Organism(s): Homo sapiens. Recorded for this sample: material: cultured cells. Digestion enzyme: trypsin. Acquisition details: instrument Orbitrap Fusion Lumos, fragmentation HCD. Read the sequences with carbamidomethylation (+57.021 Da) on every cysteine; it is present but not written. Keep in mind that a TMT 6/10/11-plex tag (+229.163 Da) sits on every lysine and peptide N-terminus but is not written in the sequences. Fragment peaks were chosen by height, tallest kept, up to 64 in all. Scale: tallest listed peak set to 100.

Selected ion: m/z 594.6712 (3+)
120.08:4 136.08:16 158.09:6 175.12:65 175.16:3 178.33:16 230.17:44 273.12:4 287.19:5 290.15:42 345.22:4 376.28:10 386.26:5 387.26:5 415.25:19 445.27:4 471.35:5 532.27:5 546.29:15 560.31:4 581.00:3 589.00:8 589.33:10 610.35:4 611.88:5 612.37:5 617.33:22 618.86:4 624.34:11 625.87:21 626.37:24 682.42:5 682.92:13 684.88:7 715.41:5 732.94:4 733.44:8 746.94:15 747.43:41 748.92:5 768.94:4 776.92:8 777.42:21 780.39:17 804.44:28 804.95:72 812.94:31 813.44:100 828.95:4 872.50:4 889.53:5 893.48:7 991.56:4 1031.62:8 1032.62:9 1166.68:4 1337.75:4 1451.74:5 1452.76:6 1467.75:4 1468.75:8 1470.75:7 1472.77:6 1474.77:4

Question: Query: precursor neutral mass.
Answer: 1780.992 Da [(m/z − 1.00728) × 3].

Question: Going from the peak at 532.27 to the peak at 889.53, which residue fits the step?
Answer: Observed difference: 357.26. Matching residue: lysine (K) with a TMT 6/10/11-plex tag. Residue mass: 357.26.

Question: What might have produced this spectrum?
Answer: GQMAYIKLEDR, 0.99

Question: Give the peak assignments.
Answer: 136.08 immonium Y; 158.09 y1-NH3+; 175.12 y1+; 230.17 cleaved tag; 273.12 y2-NH3+; 287.19 b1+; 290.15 y2+; 387.26 a2+; 415.25 b2+; 445.27 y5++; 532.27 y4+; 546.29 b3+; 589.33 a4+; 610.35 y8-NH3++; 617.33 b4+; 618.86 y8++; 625.87 b7++; 626.37 b7++ iso1; 682.42 b8++; 746.94 b9++; 780.39 b5+; 804.44 b10++; 872.50 y5-NH3+; 889.53 y5+; 893.48 b6+

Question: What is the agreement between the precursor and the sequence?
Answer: m/z calculated: 594.6710. Resulting error: +0.4 ppm.

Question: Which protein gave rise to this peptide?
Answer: Adaptin ear-binding coat-associated protein 2 (NECAP2, Q9NVZ3), residues 52 to 62.

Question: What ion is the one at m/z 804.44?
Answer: m/z 804.44 is assigned as b10++, that is, the first 10 residues (GQMAYIKLED), charge 2+.

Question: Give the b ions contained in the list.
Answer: b1, b2, b3, b4, b5, b6, b7, b8, b9 and b10.